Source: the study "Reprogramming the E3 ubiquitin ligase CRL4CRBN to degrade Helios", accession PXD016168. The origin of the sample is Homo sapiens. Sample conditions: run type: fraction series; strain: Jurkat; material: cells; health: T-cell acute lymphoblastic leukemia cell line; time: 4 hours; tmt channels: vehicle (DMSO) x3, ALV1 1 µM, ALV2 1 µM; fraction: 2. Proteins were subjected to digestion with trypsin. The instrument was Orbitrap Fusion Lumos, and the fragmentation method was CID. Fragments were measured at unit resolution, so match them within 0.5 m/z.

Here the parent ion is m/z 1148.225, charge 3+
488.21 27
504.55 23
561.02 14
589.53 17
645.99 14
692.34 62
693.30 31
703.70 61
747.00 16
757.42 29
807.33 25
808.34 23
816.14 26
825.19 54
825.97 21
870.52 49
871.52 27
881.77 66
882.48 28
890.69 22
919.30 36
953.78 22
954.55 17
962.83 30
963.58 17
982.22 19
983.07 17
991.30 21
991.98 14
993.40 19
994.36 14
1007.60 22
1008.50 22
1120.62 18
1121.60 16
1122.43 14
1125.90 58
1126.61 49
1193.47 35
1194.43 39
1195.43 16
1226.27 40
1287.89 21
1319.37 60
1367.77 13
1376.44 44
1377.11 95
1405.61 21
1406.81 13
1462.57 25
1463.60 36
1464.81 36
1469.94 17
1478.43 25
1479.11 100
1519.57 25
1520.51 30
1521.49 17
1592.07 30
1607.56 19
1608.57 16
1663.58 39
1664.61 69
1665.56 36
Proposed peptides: {"[TMT6plex]-SQLQALHIGLDSSSIGSGPGDAEADDGFPESR": "99%"}
Mods: a TMT 6/10/11-plex tag on the N-terminus
Formula: C142[13C]4H229N40[15N]O55
Matched intensity: 47%
Bond coverage: 18 of 31
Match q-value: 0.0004
Order not fixed by the main ion series: S1-A5, S13-I15, P19-D21, A24-D25, G27-F28, P29-R32
Peak annotations: {"y_6": 692.34, "b_11++": 703.70, "b_21++": 1125.90, "b_6": 870.52, "b_26++": 1376.44, "y_17": 1663.58, "a_12": 1464.81, "b_16++": 919.30, "y_11": 1193.47, "y_6 M+1": 693.30, "y_15 M+1": 1520.51, "b_17++ or y_29+++": 962.83, "b_5": 757.42, "b_6 M+1": 871.52, "y_4": 488.21, "y_15": 1519.57, "b_28++": 1478.43, "y_7": 807.33, "y_14": 1462.57, "b_7++": 504.55, "b_7": 1007.60, "b_15++": 890.69, "b_18++": 991.30, "y_9": 993.40, "b_18-H2O++": 982.22, "b_8": 1120.62, "b_9++": 589.53, "b_12++": 747.00, "b_10++": 645.99, "b_8++": 561.02, "y_9 M+1": 994.36, "y_10": 1122.43}